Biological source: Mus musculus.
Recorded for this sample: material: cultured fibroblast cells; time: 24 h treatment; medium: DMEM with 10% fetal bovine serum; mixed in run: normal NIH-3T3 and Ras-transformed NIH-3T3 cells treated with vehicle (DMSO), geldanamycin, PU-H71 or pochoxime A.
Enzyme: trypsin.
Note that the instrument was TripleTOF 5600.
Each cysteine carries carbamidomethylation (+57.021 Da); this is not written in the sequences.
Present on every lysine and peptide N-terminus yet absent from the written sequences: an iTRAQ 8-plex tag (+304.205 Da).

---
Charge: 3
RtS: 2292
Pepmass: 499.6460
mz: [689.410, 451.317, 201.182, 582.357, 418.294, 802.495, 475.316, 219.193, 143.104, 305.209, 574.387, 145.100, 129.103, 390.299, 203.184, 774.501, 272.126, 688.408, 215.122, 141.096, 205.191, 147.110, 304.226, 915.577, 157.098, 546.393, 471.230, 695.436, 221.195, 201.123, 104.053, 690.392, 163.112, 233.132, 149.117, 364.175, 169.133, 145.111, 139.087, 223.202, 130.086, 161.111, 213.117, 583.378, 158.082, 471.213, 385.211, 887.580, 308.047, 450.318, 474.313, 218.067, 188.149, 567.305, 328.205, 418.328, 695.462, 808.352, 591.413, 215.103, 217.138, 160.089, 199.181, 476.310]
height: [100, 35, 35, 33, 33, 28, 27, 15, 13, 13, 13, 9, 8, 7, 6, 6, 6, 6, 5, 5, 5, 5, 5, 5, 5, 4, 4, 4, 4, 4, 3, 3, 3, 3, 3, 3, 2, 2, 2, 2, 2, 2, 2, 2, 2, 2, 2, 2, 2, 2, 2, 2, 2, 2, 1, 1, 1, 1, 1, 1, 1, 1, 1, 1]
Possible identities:
* IGVDLIMK	0.99
Modifications: only the fixed ones; Precursor mass error: -6.4 ppm; Matched intensity: 64%; Bond coverage: 7 of 7; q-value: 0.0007; Protein's organism: Mus musculus; Neutral mass: 1495.916 Da
Ion assignments:
ion	m/z
b4+	689.410
y1+	451.317
y2+	582.357
b1+	418.294
b5+	802.495
b2+	475.316
intact tag	305.209
b3+	574.387
int(GV-CO)	129.103
a1+	390.299
a5+	774.501
b6+	915.577
int(GV)	157.098
a3+	546.393
y3+	695.436
M immonium	104.053
a6+	887.580
int(VD)	215.103